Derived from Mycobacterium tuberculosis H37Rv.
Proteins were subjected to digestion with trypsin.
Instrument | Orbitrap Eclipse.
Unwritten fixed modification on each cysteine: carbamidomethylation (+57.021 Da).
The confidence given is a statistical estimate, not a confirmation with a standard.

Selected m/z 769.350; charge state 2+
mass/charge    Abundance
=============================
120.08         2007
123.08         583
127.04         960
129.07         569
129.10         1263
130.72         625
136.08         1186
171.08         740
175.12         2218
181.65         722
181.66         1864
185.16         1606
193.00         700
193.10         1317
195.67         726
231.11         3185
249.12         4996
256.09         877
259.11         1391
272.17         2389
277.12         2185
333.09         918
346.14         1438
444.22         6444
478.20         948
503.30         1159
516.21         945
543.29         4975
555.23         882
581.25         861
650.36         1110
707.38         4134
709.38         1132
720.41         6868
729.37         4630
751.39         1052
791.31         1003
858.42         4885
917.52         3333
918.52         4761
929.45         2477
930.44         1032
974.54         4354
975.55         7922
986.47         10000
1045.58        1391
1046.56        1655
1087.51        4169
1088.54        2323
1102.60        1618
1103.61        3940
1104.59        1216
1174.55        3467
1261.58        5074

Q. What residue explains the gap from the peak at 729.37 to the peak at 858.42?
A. The observed gap, 129.05, agrees with the residue mass of glutamate (E), 129.04.

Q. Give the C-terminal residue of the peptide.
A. P (proline).

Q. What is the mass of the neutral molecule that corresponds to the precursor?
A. 1536.685 Da = 2 × (m/z − 1.00728).

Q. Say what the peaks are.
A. 120.08 -> Imm-F, 129.07 -> internal-GA, 249.12 -> a2, 259.11 -> b2-18, 272.17 -> y2, 277.12 -> b2, 346.14 -> b3-18, 444.22 -> y4, 543.29 -> y5, 729.37 -> y6, 791.31 -> b8-18, 858.42 -> y7, 929.45 -> y8, 986.47 -> y9, 1087.51 -> y10, 1174.55 -> y11, 1261.58 -> y12

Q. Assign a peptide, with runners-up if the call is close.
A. EFSSTGAEWVGDRP (99%)
Further peaks fit a co-eluting peptide: ASDCGAGPIGFAGTVR, 2+, precursor 768.37. Ions: 175.12 -> y1, 503.30 -> y5, 707.38 -> y7, 917.52 -> y9, 974.54 -> y10, 1045.58 -> y11, 1102.60 -> y12